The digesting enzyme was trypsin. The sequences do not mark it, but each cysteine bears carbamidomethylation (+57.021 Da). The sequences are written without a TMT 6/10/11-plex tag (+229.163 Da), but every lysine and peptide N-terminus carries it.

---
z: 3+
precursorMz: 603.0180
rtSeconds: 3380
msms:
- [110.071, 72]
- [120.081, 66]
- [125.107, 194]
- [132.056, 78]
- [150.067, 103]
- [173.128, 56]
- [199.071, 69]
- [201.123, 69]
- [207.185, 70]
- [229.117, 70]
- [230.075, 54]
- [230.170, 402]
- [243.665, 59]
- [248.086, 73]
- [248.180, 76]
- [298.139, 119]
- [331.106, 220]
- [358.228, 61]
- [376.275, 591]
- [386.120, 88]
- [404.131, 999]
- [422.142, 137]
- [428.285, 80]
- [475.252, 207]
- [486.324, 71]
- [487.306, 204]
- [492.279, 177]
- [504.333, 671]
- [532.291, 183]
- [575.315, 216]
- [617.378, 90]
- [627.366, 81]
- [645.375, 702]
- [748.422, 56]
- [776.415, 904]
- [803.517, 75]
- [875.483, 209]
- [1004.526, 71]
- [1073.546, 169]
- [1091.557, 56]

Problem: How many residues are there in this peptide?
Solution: It has 12 residues.

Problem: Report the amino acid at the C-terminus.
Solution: Lysine (K)

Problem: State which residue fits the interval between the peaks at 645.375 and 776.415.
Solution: Observed difference: 131.040. Matching residue: methionine (M). Residue mass: 131.040.

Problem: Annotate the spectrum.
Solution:
m/z 376.275: y(1)+ +K
m/z 504.333: y(2)+ +Q
m/z 803.517: y(5)+ +SLV
m/z 358.228: b(1)+ +Q
m/z 532.291: b(3)+ +SS
m/z 645.375: b(4)+ +L
m/z 776.415: b(5)+ +M
m/z 875.483: b(6)+ +V
m/z 1004.526: b(7)+ +E
m/z 1091.557: b(8)+ +S
m/z 486.324: y(2)-H2O+
m/z 487.306: y(2)-NH3+
m/z 627.366: b(4)-H2O+
m/z 1073.546: b(8)-H2O+
m/z 617.378: a(4)+
m/z 748.422: a(5)+
m/z 173.128: int SL-CO
m/z 201.123: int SL
m/z 229.117: int VE
m/z 230.170: intact tag

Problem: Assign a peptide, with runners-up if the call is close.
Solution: QSSLMVESLVQK, probability 99%